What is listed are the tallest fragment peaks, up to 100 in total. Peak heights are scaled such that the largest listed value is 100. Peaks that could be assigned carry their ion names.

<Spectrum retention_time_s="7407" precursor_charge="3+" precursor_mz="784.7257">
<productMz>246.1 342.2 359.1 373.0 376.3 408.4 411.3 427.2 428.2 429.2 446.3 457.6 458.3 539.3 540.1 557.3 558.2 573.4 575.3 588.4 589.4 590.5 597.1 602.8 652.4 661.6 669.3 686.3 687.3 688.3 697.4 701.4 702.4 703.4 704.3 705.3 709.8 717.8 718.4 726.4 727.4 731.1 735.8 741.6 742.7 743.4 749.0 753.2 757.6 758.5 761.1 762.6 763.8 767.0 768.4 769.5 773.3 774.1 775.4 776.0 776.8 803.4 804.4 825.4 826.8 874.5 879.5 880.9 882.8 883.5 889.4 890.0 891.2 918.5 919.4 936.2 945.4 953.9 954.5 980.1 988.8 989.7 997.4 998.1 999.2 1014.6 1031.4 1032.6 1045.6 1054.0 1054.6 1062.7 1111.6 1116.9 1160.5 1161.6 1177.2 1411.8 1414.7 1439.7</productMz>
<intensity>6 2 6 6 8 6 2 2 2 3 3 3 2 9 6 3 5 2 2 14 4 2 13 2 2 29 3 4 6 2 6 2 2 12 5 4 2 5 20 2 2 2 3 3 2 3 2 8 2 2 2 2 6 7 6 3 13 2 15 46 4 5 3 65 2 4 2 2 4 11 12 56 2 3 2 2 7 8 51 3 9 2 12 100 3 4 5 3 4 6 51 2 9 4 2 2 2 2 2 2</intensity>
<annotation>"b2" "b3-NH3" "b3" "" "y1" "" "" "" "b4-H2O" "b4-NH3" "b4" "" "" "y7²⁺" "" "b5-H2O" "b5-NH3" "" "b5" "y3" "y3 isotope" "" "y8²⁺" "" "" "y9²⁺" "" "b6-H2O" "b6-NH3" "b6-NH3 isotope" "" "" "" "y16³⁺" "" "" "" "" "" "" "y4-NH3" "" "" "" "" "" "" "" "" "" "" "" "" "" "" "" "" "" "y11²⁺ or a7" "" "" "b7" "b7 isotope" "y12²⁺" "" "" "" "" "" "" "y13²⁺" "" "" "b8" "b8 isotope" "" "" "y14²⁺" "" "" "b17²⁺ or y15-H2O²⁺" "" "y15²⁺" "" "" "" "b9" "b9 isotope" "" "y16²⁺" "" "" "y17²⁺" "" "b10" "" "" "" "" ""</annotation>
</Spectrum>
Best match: MNLSEEVDLEDYVARPDK[TMT6plex]
ID confidence: very high, 99%
PTMs: a TMT 6/10/11-plex tag on K18 | Precursor error: +1.5 ppm | Backbone bonds with an ion: 13 of 17 | Protein match: 26S proteasome regulatory subunit 6B (PSMC4, P43686) | Position in protein: 352-369 | Taxon: Homo sapiens

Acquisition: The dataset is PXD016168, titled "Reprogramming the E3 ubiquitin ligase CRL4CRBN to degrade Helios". The sample derives from Homo sapiens. Experimental condition: run type: fraction series; strain: Jurkat; material: cells; health: T-cell acute lymphoblastic leukemia cell line; time: 4 hours; tmt channels: vehicle (DMSO) x3, ALV1 1 µM, ALV2 1 µM; fraction: 10. The proteins had been digested by trypsin. Tandem mass spectra were obtained on Orbitrap Fusion Lumos by means of CID fragmentation. Fragment m/z values are accurate only to about 0.5.